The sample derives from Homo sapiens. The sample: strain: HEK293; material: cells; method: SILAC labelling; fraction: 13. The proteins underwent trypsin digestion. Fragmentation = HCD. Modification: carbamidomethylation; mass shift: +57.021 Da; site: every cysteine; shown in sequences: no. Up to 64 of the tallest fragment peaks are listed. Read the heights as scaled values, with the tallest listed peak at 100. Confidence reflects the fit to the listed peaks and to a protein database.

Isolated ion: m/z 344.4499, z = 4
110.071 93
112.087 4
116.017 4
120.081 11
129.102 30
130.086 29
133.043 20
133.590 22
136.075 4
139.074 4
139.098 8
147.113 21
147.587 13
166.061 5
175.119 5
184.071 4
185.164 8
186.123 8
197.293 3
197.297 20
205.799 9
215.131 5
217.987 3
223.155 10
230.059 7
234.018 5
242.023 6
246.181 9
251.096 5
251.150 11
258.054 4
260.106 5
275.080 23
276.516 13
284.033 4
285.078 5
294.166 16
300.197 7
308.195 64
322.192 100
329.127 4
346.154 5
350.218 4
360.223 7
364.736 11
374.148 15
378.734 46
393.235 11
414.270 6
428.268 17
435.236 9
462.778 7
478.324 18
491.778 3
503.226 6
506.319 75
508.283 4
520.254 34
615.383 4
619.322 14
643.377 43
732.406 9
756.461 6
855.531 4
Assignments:
147.113 y1+
246.181 y2+
360.223 y3+
520.254 y4+
619.322 y5+
732.406 y6+
435.236 y7++
491.778 y8++
294.166 b2+
147.587 b2++
393.235 b3+
506.319 b4+
643.377 b5+
322.192 b5++
215.131 b5+++
756.461 b6+
378.734 b6++
855.531 b7+
428.268 b7++
508.283 b8++
129.102 y1-H2O+
130.086 y1-NH3+
503.226 y4-NH3+
139.074 b2-NH3++
478.324 a4+
615.383 a5+
223.155 internal-LH-CO
251.150 internal-LH
260.106 internal-VC
275.080 internal-CN
350.218 internal-HVL
374.148 internal-VCN
110.071 imm(H)
112.087 imm(R-NH3)
133.043 imm(C(cam))
Leading candidate: RHVLHLVCNVK (confidence 99%)
Elemental formula: C60H103N21O14S; Backbone bonds with an ion: 9 of 10; Protein's organism: Homo sapiens; Observed mass: 1373.770 Da; Order not shown by the fragments: R1-H2